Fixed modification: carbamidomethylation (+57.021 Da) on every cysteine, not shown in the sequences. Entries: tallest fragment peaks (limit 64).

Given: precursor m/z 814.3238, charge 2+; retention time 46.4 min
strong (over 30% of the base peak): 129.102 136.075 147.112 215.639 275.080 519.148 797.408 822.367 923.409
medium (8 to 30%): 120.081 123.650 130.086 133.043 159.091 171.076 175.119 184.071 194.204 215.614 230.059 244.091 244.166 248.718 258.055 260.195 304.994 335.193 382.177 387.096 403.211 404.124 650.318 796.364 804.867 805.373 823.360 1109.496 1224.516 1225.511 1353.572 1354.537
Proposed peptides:
1) CNEDWTGDTCEIK, 99%
PTMs: only the fixed ones
Formula: C65H98N18O27S2
Calculated mass: 1626.6290 Da
Precursor error: +2.5 ppm
Matched intensity: 54%
Cleavages seen: 8 of 12
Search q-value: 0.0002
Peak labels: 147.11 -> y1 | 260.20 -> y2 | 650.32 -> y5 | 822.37 -> y7 | 923.41 -> y8 | 1109.50 -> y9 | 1224.52 -> y10 | 1353.57 -> y11 | 275.08 -> b2 | 404.12 -> b3 | 519.15 -> b4 | 129.10 -> y1-H2O | 130.09 -> y1-NH3 | 258.06 -> b2-NH3 | 387.10 -> b3-NH3 | 133.04 -> a1 | 244.09 -> int(NE) | 159.09 -> W immonium | 1225.51 -> y10 isotope

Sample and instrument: Cleavage enzyme: trypsin. Instrument and fragmentation method: Q Exactive HF-X, HCD.